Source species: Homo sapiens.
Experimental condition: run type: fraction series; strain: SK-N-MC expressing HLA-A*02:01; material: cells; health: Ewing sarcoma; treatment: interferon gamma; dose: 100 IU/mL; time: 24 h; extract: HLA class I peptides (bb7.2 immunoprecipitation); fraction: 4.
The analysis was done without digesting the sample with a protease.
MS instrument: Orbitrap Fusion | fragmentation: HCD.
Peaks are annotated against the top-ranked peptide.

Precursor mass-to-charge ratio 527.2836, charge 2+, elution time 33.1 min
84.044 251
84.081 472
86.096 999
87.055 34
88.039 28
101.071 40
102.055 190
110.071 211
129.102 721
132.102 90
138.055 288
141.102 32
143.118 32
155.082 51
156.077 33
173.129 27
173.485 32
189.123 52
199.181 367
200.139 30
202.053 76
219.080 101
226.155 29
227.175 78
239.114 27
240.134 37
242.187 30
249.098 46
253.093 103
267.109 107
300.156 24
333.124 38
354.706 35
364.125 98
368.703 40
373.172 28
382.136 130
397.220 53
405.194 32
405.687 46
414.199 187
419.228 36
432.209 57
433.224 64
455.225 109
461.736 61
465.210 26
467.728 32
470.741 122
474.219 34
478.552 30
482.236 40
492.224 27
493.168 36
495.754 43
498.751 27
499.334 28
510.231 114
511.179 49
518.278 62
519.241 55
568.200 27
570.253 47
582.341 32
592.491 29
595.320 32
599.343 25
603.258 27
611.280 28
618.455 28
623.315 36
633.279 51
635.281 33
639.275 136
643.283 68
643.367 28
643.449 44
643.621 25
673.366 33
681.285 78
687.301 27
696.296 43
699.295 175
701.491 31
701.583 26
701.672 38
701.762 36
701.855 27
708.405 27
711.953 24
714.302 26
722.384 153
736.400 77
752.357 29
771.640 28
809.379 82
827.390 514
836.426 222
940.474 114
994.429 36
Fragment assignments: 84.044 (imm. E-H2O), 84.081 (imm. K-NH3), 86.096 (imm. L/I), 88.039 (imm. D), 102.055 (imm. E), 110.071 (imm. H), 132.102 (y1), 189.123 (y2), 199.181 (a2), 227.175 (b2), 239.114 (HE-CO internal), 242.187 (LK internal), 249.098 (HE-H2O internal), 253.093 (DH internal), 267.109 (HE internal), 300.156 (y3-H2O), 364.125 (EDH-H2O internal), 368.703 (b6++), 373.172 (KED internal), 382.136 (EDH internal), 405.194 (y7-H2O++), 405.687 (y7-NH3++), 414.199 (y7++), 433.224 (b7++), 455.225 (y4), 461.736 (b8++), 470.741 (y8++), 510.231 (KEDH internal), 511.179 (EDHE internal), 518.278 (p-H2O++), 570.253 (y5), 599.343 (b5), 681.285 (y6-H2O), 699.295 (y6), 708.405 (a6), 736.400 (b6), 809.379 (y7-H2O), 827.390 (y7), 940.474 (y8)
Best hit: LLKEDHEGL (99%)
PTMs: none; Calculated monoisotopic mass: 1052.5502 Da; Explained intensity: 60%; Backbone bonds with an ion: 8 of 8; Source protein: Golgi-associated PDZ and coiled-coil motif-containing protein (GOPC, Q9HD26); Species: Homo sapiens; Order not fixed by the main ion series: none